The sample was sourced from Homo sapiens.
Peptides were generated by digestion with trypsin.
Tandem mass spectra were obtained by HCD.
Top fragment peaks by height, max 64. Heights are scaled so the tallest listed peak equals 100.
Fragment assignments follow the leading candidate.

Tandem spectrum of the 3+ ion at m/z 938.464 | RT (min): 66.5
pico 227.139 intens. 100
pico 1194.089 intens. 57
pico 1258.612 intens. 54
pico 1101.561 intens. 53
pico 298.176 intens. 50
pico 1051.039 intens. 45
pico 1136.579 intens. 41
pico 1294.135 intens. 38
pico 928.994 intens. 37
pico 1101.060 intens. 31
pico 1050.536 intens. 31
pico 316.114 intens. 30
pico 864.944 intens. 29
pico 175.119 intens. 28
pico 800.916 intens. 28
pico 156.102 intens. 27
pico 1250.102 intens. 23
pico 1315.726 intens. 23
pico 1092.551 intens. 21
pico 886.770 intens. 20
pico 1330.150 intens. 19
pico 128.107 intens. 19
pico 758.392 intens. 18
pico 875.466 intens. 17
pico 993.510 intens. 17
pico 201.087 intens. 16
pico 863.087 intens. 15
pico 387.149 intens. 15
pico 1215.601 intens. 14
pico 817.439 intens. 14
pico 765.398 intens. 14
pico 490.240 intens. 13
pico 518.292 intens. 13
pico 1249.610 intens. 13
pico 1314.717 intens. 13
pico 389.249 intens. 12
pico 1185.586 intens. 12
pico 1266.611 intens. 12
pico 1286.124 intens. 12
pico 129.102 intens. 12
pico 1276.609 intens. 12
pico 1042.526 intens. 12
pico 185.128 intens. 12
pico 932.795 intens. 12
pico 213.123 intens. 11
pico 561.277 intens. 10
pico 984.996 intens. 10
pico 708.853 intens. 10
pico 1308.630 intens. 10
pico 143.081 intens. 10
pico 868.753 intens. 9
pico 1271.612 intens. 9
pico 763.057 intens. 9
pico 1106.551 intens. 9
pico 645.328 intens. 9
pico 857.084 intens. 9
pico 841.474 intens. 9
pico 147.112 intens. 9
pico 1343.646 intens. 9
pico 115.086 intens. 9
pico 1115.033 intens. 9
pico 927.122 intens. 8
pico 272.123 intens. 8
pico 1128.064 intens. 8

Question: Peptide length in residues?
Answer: 25 residues.

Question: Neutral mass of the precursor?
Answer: The m/z less the proton mass (1.00728), all multiplied by 3, is 2812.370 Da.

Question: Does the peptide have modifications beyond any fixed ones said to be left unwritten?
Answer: Yes, the peptide is modified: acetylation on the N-terminus.

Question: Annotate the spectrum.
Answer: internal-AA-CO = 115.086, a1 = 128.107, internal-AA = 143.081, b1 = 156.102, y1 = 175.119, internal-AL = 185.128, internal-AE = 201.087, b2 = 227.139, internal-AAE = 272.123, b3 = 298.176, internal-AED = 316.114, internal-AAED = 387.149, y3 = 389.249, y4 = 518.292, y12++ = 708.853, y13++ = 765.398, y14++ = 800.916, y7 = 817.439, y23+++ = 863.087, y15++ = 864.944, y24+++ = 886.770, y16++ = 928.994, precursor-NH3+++ = 932.795, y17-NH3++ = 984.996, y17++ = 993.510, y18++ = 1050.536, y18++ isotope = 1051.039, y19-NH3++ = 1092.551, y19++ = 1101.060, y19++ isotope = 1101.561, y20-NH3++ = 1128.064, y20++ = 1136.579, y21-NH3++ = 1185.586, y21++ = 1194.089, y22-H2O++ = 1249.610, y22-NH3++ = 1250.102, y22++ = 1258.612, y11-NH3 = 1271.612, y23++ = 1294.135

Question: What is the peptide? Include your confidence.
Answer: [Acetyl]-LAAEDATNEKQALQGEREGLEETLR
Conf.: 99%